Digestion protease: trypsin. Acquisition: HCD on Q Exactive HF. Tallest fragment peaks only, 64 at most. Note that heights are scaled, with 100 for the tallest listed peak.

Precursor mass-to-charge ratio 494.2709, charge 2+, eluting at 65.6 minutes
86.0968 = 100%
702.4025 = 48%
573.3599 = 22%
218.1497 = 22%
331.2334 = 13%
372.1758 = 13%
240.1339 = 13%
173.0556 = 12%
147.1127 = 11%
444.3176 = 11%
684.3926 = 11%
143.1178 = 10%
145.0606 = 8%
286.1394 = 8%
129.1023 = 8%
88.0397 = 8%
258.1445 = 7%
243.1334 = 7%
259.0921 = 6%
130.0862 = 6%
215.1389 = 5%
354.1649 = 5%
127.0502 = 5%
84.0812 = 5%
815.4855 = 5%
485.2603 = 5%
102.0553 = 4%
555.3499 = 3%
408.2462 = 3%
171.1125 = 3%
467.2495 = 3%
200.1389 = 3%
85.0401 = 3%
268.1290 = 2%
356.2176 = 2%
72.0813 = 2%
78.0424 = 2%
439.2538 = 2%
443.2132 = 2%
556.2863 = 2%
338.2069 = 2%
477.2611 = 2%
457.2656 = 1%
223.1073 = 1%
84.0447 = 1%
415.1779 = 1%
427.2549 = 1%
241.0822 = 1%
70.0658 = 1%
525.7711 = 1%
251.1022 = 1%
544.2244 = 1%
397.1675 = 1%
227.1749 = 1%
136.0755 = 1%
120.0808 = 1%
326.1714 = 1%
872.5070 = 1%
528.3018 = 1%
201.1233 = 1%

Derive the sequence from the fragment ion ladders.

The 2+ precursor at m/z 494.2709 corresponds to a neutral mass of 986.527 Da.

y ions, from the C-terminus, starting at water plus a proton (19.018):
y1 147.1127: +128.0949 = K
y2 218.1497: +71.0370 = A
y3 331.2334: +113.0837 = L/I
y4 444.3176: +113.0842 = L/I
y5 573.3599: +129.0423 = E
y6 702.4025: +129.0426 = E
y7 815.4855: +113.0830 = L/I
y8 872.5070: +57.0215 = G
Remaining mass between the last y ion and MH+: 115.03 = D

The b-ion series, read from the N-terminus, with a start of 1.007 (one proton):
b2 173.0556: +172.0483 = possibly D + G (order not shown)
b3 286.1394: +113.0838 = L/I
b4 415.1779: +129.0385 = E
b5 544.2244: +129.0465 = E

The peptide matched here is DGLEELLAK; its mass is calculated as 986.528 Da. Note that the steps do not separate L from I.

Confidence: 99%
Explained peaks: 84.0447: imm. E-18 | 84.0812: imm. K-17 | 86.0968: imm. L/I | 88.0397: a1 | 102.0553: imm. E | 129.1023: y1-18 | 130.0862: y1-17 | 143.1178: GL-28 internal | 145.0606: a2 | 147.1127: y1 | 171.1125: GL internal | 173.0556: b2 | 200.1389: y2-18 | 201.1233: y2-17 | 215.1389: LE-28 internal | 218.1497: y2 | 227.1749: LL internal | 241.0822: EE-18 internal | 243.1334: LE internal | 258.1445: a3 | 259.0921: EE internal | 268.1290: b3-18 | 286.1394: b3 | 331.2334: y3 | 338.2069: ELL-18 internal | 354.1649: LEE-18 internal | 356.2176: ELL internal | 372.1758: LEE internal | 397.1675: b4-18 | 408.2462: y7^2 | 415.1779: b4 | 427.2549: ELLA internal | 444.3176: y4 | 485.2603: precursor-18^2 | 544.2244: b5 | 555.3499: y5-18 | 573.3599: y5 | 684.3926: y6-18 | 702.4025: y6 | 815.4855: y7 | 872.5070: y8